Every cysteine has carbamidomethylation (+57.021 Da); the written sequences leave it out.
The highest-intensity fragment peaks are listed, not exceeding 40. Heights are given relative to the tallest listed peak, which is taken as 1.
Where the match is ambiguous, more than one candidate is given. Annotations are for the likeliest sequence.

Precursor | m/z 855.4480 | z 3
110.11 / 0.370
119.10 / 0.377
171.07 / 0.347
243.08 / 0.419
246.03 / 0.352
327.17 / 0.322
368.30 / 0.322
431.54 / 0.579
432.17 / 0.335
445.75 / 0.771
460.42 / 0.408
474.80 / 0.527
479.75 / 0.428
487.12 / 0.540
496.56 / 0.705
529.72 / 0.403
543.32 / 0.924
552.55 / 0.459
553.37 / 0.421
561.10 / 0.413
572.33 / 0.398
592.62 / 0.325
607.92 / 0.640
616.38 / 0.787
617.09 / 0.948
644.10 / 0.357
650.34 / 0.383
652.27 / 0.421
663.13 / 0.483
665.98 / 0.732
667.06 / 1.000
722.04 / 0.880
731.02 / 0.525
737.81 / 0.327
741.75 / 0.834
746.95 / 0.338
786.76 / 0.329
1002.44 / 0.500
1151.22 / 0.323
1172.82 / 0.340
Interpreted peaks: none made
Candidate sequences: unknown

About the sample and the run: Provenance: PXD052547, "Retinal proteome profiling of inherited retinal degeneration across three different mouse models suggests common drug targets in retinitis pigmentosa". Material from Mus musculus was analysed. Experimental condition: material: retina; genotype: RhoP23H/WT heterozygous; health: retinitis pigmentosa model (autosomal dominant). The proteins had been digested by trypsin. Recorded with HCD fragmentation (instrument: Orbitrap Fusion Lumos). Fragments were measured at unit resolution, so match them within 0.5 m/z.